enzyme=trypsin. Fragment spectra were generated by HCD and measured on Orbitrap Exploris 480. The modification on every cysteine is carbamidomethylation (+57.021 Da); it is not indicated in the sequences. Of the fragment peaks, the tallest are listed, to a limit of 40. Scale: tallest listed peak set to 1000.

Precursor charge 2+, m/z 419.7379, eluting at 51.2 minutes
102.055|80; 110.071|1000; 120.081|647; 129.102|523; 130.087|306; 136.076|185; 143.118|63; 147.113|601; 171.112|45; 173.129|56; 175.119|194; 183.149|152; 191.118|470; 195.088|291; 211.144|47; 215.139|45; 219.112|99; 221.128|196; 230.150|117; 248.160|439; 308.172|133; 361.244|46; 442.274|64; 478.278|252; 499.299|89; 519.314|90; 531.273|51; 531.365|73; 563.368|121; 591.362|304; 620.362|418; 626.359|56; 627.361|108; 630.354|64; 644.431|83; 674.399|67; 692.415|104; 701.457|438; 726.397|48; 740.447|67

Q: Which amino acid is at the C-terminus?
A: Lysine (K)

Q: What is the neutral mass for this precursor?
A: A neutral mass of 837.461 Da follows from (m/z − 1.00728) × 2.

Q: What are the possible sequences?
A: AFTSALTK - very strong

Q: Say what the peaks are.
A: 120.08 -> immonium F, 147.11 -> y1, 129.10 -> y1-H2O, 191.12 -> a2, 248.16 -> y2, 620.36 -> y6, 130.09 -> y1-NH3, 230.15 -> y2-H2O, 219.11 -> b2, 519.31 -> y5, 361.24 -> y3
Another precursor seems to contribute: HGLIGLTK (2+), giving 195.09 -> b2, 308.17 -> b3, 478.28 -> b5, 591.36 -> b6, 644.43 -> y6, 701.46 -> y7